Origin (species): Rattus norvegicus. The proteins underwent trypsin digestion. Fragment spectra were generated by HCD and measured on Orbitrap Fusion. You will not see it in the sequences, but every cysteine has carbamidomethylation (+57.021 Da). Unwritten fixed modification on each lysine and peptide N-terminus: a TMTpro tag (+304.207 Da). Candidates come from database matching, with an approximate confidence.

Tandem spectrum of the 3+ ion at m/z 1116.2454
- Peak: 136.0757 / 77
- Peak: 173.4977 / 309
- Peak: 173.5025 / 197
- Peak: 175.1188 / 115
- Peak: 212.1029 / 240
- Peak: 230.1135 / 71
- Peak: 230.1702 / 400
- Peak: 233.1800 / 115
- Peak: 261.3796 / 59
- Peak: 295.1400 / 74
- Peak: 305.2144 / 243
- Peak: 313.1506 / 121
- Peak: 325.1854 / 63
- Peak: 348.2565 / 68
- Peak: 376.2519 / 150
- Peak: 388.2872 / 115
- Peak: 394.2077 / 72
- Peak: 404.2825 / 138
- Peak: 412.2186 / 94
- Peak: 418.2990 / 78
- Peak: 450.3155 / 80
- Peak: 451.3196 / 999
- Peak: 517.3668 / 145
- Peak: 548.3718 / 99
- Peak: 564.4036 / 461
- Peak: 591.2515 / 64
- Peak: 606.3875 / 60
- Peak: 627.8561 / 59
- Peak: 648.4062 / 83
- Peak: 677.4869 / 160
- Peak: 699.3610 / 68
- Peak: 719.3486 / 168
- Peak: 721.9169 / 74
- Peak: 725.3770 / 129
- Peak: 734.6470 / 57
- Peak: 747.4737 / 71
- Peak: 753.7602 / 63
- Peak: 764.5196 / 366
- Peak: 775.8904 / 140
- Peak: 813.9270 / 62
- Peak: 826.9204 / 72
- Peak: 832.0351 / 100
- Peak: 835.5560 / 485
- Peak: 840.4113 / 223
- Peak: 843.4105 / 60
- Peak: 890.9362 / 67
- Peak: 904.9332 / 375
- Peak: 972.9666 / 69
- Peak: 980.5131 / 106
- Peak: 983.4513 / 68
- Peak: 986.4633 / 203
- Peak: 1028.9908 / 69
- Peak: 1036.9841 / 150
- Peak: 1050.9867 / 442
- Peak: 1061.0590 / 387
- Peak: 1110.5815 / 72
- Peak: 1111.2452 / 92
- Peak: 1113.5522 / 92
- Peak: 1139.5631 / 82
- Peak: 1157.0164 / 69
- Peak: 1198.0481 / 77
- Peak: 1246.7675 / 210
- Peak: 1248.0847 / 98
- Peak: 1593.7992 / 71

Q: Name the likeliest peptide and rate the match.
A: AAYDREESPNLEEYEPNTVASLLK, probability 0.99

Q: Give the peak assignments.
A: y1+ (451.3196), y5+ (835.5560), y2+ (564.4036), b15++ (1050.9867), b13++ (904.9332), y4+ (764.5196), tag ion (305.2144), int PN (212.1029), b12++ (840.4113), y9+ (1246.7675), b14++ (986.4633), b10++ (719.3486), y3+ (677.4869), b1+ (376.2519), b11++ (775.8904), b4+ (725.3770), int PNT (313.1506), b19-NH3++ (1248.0847), int SPNL (412.2186), b7+ (1139.5631), immonium Y (136.0757), b18-H2O++ (1198.0481), int PNT-H2O (295.1400), a1+ (348.2565), int PNL (325.1854)

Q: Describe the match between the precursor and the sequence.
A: Since the calculated m/z is 1116.2481, the error works out to -2.4 ppm.

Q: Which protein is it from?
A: RalA-binding protein 1 (Ralbp1, Q62796), residues 245 to 268; it is shared, with other genes numbering 3.

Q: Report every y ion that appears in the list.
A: y1, y2, y3, y4, y5 and y9.